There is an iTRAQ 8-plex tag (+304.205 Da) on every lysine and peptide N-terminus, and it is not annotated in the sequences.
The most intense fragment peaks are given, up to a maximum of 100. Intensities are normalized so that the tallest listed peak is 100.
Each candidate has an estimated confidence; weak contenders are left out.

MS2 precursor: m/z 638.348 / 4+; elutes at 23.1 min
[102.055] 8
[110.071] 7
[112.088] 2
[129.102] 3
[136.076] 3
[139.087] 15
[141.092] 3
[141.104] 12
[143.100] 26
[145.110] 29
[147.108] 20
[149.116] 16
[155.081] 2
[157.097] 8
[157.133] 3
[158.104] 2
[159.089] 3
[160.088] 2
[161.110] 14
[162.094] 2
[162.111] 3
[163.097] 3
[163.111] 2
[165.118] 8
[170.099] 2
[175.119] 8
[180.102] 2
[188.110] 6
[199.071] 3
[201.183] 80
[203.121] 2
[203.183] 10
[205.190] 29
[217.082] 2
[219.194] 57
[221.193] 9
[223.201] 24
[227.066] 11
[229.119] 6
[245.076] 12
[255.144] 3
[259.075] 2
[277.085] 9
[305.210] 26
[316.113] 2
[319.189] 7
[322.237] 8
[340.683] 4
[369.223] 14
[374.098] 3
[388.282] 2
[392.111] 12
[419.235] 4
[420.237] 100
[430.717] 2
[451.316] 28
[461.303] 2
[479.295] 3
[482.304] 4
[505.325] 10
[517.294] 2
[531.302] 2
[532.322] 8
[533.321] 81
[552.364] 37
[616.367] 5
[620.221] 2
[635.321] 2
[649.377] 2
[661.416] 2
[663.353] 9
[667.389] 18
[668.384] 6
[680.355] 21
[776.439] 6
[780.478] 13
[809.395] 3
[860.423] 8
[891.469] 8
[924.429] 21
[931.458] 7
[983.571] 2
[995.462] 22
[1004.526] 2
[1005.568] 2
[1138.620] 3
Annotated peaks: 102.055 -> immonium E | 305.210 -> cleaved tag | 316.113 -> int EDA | 374.098 -> int M[+15.9949]ED-H2O | 392.111 -> int M[+15.9949]ED | 420.237 -> b1 | 451.316 -> y1 | 505.325 -> a2 | 533.321 -> b2 | 552.364 -> y2 | 649.377 -> y3-H2O | 661.416 -> int DKL | 663.353 -> int DDK | 667.389 -> y3 | 680.355 -> b3 | 776.439 -> int IDDK | 780.478 -> y4 | 809.395 -> b4 | 860.423 -> b5-CH4SO | 924.429 -> b5 | 931.458 -> b6-CH4SO | 995.462 -> b6
Call: DIM[+15.9949]EDAIDDKLDTK
Probability correct: 0.99
Elemental formula: C88[13C]21H184N25[15N]3O38S; Theoretical neutral mass: 2549.3663 Da; Explained intensity: 44%

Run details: Taxonomy: Acanthochromis polyacanthus. Experimental condition: material: whole brain; time: juvenile, 5 weeks old; extract: protein, tryptic peptides, SCX fractionated; mixed channels: control and elevated CO2 (short-term, long-term, inter-generational) for sensitive and tolerant parental phenotypes. Protease: trypsin. MS instrument: Q Exactive HF.